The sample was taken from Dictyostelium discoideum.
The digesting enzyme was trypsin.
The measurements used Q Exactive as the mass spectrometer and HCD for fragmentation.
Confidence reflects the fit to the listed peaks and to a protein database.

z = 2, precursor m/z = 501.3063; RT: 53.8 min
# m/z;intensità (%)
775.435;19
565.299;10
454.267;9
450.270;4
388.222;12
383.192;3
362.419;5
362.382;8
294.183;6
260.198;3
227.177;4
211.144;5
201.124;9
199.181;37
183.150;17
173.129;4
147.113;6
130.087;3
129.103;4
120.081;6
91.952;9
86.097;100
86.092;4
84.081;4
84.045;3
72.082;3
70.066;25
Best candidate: ILPIDGVFK
Est. probability: 0.98
Modifications: none
Formula: C49H80N10O12
Precursor error: +2.3 ppm
Bond coverage: 5 of 8
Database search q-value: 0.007
Neutral mass: 1000.598 Da
What each peak is: [(86.097, "imm. L/I"), (199.181, "a2+"), (70.066, "imm. P"), (775.435, "y7+"), (183.150, "internal LP-CO"), (388.222, "y7++"), (565.299, "y5+"), (120.081, "imm. F"), (147.113, "y1+"), (294.183, "y2+"), (211.144, "internal LP"), (84.081, "imm. K-NH3"), (450.270, "y4+"), (129.103, "y1-H2O+"), (227.177, "b2+"), (130.087, "y1-NH3+"), (72.082, "imm. V"), (383.192, "internal PIDG")]